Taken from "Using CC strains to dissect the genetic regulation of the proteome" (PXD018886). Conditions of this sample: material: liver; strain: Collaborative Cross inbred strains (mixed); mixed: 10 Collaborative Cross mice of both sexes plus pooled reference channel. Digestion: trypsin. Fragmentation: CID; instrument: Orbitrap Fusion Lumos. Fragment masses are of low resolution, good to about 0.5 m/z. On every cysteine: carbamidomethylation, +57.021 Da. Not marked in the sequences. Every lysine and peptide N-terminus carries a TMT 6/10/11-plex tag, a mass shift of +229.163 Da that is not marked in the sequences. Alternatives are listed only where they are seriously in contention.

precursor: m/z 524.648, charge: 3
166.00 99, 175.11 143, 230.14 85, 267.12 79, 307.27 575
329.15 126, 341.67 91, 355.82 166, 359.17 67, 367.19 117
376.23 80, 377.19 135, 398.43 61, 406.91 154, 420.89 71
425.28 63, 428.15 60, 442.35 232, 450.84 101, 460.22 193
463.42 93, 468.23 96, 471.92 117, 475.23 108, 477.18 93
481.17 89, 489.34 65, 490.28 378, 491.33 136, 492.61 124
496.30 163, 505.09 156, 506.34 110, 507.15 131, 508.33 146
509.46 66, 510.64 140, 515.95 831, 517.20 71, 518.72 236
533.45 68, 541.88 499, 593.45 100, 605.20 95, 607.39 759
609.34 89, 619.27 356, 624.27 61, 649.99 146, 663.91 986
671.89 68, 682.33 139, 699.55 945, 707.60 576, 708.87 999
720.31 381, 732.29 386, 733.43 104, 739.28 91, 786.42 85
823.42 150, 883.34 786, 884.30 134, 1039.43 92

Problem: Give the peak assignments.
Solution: 175.11 y1; 267.12 b2^2; 359.17 y3; 367.19 y6^2; 377.19 b1; 420.89 b5^2; 471.92 y8^2; 477.18 b6^2; 490.28 y4; 491.33 y4 13C; 518.72 precursor-H2O^3; 541.88 b7^2; 607.39 b8^2; 619.27 y5; 663.91 b9^2; 699.55 b10^2; 732.29 y6; 733.43 y6 13C; 1039.43 y9

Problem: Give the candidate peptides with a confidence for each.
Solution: FRPPLLEMLAR
Estimated confidence: 0.99
Not ruled out: none in contention

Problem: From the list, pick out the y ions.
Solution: y1, y3, y4, y5, y6, y8 and y9.